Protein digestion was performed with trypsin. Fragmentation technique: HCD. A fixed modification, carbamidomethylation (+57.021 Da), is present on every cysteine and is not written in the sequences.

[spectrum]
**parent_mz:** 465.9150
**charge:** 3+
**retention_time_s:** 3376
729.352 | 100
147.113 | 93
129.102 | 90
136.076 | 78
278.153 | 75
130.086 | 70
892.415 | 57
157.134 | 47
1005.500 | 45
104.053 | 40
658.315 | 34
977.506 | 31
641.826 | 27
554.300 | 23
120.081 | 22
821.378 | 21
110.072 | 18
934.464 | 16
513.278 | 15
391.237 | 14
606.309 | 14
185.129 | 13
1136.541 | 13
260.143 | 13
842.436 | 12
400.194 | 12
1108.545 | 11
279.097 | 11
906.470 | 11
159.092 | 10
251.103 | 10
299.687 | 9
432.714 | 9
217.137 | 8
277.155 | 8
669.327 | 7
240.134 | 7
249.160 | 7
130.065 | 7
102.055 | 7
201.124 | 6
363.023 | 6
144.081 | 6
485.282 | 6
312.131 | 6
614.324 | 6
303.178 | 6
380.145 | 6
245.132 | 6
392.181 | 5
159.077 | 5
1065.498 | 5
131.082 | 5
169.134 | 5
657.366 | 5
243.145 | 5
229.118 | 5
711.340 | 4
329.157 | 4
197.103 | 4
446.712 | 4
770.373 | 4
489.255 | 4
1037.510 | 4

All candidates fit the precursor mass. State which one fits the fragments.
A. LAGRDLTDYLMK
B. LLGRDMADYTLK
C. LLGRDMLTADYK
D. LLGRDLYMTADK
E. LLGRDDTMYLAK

A; LAGRDLTDYLMK. Number of matched b and y ions: 12 for A, 3 for B, 2 for C, 2 for D and 3 for E.

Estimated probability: 99%
Marked peaks: 147.113 = y1, 129.102 = y1-H2O, 136.076 = immonium Y, 278.153 = y2, 130.086 = y1-NH3, 157.134 = a2, 1005.500 = b9, 104.053 = immonium M, 977.506 = a9, 641.826 = y11++, 554.300 = y4, 513.278 = b5, 391.237 = y3, 606.309 = y10++, 185.129 = b2, 260.143 = y2-H2O, 842.436 = b8, 400.194 = internal-AGRD, 279.097 = internal-DY, 251.103 = internal-DY-CO, 217.137 = internal-LM-CO, 277.155 = internal-YL, 669.327 = y5, 249.160 = internal-YL-CO, 201.124 = internal-DL-CO, 485.282 = a5, 380.145 = internal-TDY, 245.132 = internal-LM, 392.181 = internal-DYL, 229.118 = internal-DL, 329.157 = internal-GRD, 770.373 = y6